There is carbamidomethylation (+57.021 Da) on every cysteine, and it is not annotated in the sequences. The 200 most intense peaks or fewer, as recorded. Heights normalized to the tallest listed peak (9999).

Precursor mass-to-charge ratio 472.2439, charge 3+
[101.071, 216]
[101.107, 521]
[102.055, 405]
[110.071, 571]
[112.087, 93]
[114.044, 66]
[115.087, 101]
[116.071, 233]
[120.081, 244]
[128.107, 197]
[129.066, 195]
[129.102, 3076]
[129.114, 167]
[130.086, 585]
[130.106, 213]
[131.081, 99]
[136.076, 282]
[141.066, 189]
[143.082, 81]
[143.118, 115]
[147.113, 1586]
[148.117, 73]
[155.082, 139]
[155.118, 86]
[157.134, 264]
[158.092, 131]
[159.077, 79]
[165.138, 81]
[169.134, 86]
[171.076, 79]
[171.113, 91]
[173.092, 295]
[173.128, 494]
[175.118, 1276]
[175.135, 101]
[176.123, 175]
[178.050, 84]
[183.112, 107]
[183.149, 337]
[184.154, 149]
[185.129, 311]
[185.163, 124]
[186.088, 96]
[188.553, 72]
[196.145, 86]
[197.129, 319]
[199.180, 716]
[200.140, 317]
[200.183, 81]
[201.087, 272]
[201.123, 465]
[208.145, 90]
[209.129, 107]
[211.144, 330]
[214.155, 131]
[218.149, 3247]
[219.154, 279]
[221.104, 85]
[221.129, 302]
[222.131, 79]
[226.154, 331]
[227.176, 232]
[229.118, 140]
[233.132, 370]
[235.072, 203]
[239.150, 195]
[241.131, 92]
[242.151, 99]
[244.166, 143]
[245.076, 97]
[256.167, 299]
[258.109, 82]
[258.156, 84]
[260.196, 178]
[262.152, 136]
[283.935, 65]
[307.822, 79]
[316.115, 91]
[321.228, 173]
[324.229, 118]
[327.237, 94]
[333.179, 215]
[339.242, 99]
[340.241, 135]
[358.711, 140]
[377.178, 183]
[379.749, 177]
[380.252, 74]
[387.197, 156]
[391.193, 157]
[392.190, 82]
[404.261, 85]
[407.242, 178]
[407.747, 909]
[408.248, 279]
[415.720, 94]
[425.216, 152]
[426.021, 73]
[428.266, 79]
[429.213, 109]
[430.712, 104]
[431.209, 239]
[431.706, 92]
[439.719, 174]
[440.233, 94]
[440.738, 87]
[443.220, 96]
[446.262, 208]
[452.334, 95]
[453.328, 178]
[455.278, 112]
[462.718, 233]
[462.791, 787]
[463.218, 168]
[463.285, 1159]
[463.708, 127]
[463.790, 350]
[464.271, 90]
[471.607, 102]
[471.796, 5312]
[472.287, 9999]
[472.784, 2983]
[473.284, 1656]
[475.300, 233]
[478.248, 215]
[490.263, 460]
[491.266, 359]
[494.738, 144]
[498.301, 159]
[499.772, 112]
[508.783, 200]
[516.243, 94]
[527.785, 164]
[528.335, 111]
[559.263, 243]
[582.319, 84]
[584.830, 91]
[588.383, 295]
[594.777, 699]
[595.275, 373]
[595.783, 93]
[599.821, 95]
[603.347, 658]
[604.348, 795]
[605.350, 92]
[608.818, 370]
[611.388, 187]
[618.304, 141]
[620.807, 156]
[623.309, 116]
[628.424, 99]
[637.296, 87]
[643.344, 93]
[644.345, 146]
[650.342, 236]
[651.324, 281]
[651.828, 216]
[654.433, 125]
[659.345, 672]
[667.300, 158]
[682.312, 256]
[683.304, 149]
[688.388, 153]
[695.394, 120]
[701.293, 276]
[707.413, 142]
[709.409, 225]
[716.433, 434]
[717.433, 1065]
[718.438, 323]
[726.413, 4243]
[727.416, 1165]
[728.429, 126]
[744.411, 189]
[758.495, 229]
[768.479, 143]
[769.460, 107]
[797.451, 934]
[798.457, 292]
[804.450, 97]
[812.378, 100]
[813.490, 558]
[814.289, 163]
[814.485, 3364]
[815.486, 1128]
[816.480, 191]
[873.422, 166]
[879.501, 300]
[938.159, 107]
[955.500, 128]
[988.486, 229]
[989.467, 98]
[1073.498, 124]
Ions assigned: [(101.071, "Imm-Q"), (101.107, "Imm-K"), (102.055, "Imm-E"), (112.087, "Imm-R-17"), (116.071, "y1"), (129.114, "Imm-R"), (199.180, "a2"), (200.183, "a2 M+1"), (227.176, "b2"), (244.166, "y2"), (494.738, "y8^2+"), (528.335, "y4"), (559.263, "y9^2+"), (594.777, "y10^2+"), (595.275, "y10^2+ M+1"), (643.344, "y5"), (650.342, "b11^2+"), (651.324, "y11^2+"), (651.828, "y11^2+ M+1"), (744.411, "y6"), (988.486, "y8")]
Possible sequences:
1) ILAEDETDQRKP, probability 0.90
Elemental formula: C59H99N17O23
Monoisotopic mass: 1413.7100 Da
Mass error: -0.1 ppm
Explained intensity: 7%
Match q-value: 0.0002
Probably mixed in: KPLLVTDR [z=2] - y1 175.118, b3 339.242, y3 391.193, y4 490.263, y5 603.347, y6 716.433, y7 813.490

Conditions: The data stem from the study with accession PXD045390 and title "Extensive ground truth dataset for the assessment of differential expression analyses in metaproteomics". Proteins were cut into peptides with trypsin. Mass spectrometer: Orbitrap Exploris 480. Fragmentation method: HCD.